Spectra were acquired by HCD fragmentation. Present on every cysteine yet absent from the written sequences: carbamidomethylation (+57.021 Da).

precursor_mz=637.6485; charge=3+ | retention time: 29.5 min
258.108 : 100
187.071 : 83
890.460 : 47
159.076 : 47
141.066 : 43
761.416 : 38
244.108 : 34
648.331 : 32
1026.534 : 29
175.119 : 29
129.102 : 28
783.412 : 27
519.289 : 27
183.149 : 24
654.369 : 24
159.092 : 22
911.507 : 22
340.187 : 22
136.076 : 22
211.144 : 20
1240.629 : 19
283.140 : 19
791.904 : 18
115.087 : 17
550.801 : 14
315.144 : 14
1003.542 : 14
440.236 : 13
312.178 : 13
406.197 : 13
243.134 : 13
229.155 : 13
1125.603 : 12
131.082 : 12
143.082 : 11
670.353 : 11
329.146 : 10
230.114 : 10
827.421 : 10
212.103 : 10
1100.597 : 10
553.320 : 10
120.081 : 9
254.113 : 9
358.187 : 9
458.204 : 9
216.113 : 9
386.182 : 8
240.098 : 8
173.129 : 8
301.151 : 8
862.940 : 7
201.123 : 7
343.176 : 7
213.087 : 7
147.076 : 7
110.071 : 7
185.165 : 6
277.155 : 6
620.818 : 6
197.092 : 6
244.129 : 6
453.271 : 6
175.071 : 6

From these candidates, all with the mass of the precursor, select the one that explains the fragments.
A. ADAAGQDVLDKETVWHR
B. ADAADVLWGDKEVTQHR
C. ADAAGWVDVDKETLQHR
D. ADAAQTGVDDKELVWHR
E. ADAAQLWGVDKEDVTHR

C.

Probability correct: 0.99
Labelled peaks:
ion	m/z
immonium H	110.071
AA-CO internal	115.087
AA internal	143.082
a2	159.076
immonium W	159.092
y1	175.119
b2	187.071
GW-CO internal	216.113
a3	230.114
b3-H2O	240.098
GW internal	244.108
DK internal	244.129
b3	258.108
a4	301.151
y2	312.178
AGW internal	315.144
b4	329.146
GWV internal	343.176
AAGW internal	386.182
y3	440.236
GWVD internal	458.204
y4	553.320
y10++	620.818
y5	654.369
y11++	670.353
y6	783.412
y13++	791.904
y14++	827.421
y15++	862.940
y7	911.507
y8	1026.534
y9	1125.603
y10	1240.629